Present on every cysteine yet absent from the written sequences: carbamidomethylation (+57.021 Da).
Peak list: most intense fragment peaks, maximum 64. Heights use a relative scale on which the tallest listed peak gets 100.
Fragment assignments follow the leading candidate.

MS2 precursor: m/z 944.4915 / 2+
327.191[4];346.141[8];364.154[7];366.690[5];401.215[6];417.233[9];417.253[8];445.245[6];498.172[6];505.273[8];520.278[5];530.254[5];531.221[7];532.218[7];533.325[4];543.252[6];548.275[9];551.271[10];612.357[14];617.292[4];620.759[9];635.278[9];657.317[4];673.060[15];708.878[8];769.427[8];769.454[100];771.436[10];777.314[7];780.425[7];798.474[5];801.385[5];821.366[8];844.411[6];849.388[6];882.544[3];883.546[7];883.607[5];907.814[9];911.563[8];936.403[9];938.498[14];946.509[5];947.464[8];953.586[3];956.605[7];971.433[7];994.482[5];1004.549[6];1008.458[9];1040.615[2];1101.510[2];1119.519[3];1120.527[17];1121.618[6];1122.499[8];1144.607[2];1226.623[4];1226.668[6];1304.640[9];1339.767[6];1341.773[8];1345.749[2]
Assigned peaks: 417.253 is y3 +LER, 769.454 is y7, 882.544 is y8 +I, 953.586 is y9 +A, 1040.615 is y10 +S, 1226.668 is y12 +DA, 1339.767 is y13 +I, 1119.519 is b11, 531.221 is b5-H2O, 1101.510 is b11-H2O, 346.141 is internal ESF-H2O, 364.154 is internal ESF
Match: GQESFIDASAIPLAALER
Match confidence: highly likely, 90%
Next best: none close
Elemental formula: C83H134N22O28
Mass error: -2.8 ppm
Intensity explained: 29%
Backbone bonds with an ion: 7 of 17
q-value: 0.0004
Source protein: TonB-dependent receptor (CCNA_00615, A0A0H3C5V2)
Organism: Caulobacter vibrioides
Residues whose order the peaks leave open: G1-F5, D7-A8, P12-A15, L16-R18

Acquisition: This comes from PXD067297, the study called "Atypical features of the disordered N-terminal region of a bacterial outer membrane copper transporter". The specimen is from Caulobacter vibrioides NA1000. The sample: strain: NA1000; medium: PYE. Protein cleavage by trypsin. Measured on timsTOF Pro.